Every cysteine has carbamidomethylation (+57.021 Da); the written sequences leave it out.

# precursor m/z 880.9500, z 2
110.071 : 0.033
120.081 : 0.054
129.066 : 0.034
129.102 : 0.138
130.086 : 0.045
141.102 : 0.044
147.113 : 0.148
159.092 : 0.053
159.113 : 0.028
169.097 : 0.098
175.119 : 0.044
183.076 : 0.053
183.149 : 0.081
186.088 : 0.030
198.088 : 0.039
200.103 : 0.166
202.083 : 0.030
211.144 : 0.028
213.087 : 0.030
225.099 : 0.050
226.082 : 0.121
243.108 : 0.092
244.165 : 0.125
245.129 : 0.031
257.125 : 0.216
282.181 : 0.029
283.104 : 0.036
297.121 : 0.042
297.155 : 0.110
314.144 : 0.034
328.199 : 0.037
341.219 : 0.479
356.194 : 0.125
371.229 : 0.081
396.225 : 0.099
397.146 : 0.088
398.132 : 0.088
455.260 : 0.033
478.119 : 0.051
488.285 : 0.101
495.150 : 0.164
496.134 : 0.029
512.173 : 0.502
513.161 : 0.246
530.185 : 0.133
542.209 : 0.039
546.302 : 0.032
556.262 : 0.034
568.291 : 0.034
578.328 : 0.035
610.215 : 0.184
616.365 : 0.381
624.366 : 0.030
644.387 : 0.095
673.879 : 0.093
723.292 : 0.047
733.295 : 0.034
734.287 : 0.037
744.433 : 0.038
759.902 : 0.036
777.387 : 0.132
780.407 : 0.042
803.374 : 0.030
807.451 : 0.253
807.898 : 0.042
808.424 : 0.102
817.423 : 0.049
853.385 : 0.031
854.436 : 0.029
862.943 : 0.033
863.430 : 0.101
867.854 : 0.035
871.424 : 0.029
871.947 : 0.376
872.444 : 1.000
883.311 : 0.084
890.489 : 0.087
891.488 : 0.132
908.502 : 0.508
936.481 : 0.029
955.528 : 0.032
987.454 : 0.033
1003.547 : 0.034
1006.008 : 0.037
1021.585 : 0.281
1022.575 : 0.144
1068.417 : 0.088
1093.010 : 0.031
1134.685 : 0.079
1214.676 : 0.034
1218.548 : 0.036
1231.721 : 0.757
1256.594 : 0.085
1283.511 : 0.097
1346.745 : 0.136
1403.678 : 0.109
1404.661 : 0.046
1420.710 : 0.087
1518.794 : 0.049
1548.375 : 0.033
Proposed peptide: QNGDDPLLTYRFPPK, probability 99%
Modifications: none
Formula: C80H121N21O24
Theoretical neutral mass: 1759.8893 Da
Explained intensity: 65%
Bonds covered: 11 of 14
Organism: Homo sapiens
Neutral mass: 1759.885 Da
Order taken from the database: Q1-N2, G3-D4, P6-L7
Fragment ions: 120.081 (immonium F); 129.102 (y1-H2O+); 130.086 (y1-NH3+); 147.113 (y1+); 183.149 (PL-CO internal); 211.144 (PL internal); 213.087 (DP internal); 225.099 (b2-H2O+); 226.082 (b2-NH3+); 243.108 (b2+); 244.165 (y2+); 245.129 (FP internal); 283.104 (b3-NH3+); 341.219 (y3+); 397.146 (b4-H2O+); 398.132 (b4-NH3+); 488.285 (y4+); 512.173 (b5-H2O+); 513.161 (b5-NH3+); 530.185 (b5+); 568.291 (TYRF internal); 610.215 (b6-NH3+); 616.365 (y10++); 644.387 (y5+); 673.879 (y11++); 723.292 (b7-NH3+); 759.902 (y13++); 807.451 (y6+); 807.898 (b14++); 871.947 (precursor-H2O++); 872.444 (precursor-NH3++); 890.489 (y7-H2O+); 908.502 (y7+); 1021.585 (y8+); 1231.721 (y10+); 1256.594 (b11-NH3+); 1346.745 (y11+); 1518.794 (y13+)

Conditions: Origin (species): Homo sapiens. The proteins underwent trypsin digestion. Note that fragmentation was by HCD.